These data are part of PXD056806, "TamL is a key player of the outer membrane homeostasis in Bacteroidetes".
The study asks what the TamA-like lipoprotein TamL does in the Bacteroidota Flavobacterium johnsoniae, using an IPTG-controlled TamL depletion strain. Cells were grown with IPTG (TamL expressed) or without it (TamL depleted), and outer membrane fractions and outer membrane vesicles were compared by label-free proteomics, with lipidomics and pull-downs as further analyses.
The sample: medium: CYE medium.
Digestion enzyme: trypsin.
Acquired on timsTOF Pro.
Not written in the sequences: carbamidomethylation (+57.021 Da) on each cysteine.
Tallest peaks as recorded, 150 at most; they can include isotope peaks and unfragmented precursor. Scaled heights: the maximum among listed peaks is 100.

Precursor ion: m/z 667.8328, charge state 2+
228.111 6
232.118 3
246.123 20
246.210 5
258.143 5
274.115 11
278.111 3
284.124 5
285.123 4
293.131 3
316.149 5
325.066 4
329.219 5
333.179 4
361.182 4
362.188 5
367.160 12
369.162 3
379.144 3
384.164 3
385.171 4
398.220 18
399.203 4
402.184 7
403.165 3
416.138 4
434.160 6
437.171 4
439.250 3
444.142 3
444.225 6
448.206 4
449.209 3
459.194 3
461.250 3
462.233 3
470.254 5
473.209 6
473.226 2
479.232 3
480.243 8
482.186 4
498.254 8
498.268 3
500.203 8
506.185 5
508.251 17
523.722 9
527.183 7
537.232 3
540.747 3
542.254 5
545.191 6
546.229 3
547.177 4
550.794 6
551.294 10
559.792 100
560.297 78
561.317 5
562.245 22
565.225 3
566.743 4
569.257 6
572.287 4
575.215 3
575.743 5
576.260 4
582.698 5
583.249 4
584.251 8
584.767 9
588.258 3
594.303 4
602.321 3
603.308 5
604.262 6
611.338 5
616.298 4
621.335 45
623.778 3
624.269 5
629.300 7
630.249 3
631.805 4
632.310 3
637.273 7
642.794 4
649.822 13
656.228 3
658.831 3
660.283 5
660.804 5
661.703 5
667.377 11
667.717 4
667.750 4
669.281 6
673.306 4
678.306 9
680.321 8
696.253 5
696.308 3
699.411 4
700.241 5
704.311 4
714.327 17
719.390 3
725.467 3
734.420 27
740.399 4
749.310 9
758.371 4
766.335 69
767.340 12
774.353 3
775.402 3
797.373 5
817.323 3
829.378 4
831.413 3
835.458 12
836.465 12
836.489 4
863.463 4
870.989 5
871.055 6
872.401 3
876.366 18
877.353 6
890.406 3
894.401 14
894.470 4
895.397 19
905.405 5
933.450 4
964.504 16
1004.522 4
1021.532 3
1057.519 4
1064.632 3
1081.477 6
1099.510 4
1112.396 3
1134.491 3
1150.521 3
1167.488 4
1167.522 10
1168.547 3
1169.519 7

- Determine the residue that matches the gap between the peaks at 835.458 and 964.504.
  The gap amounts to 129.046; the matching residue is glutamate (E) at residue mass 129.043.

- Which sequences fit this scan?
  ESPGETIIFEGR - 99%

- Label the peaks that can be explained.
  284.124 int. PGE | 361.182 y3 | 385.171 int. PGET | 482.186 b5-H2O | 498.254 int. PGETI | 500.203 b5 | 508.251 y4 | 550.794 y10-H2O++ | 559.792 y10++ | 560.297 y10++ isotope | 594.303 y11-H2O++ | 603.308 y11++ | 611.338 int. PGETII | 621.335 y5 | 658.831 parent-H2O++ | 696.308 b7-H2O | 714.327 b7 | 734.420 y6 | 835.458 y7 | 836.465 y7 isotope | 964.504 y8 | 1021.532 y9

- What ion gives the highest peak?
  That peak, m/z 559.792, is y10++: the last 10 residues (PGETIIFEGR), charge 2+.

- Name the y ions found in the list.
  y3, y4, y5, y6, y7, y8, y9, y10 and y11.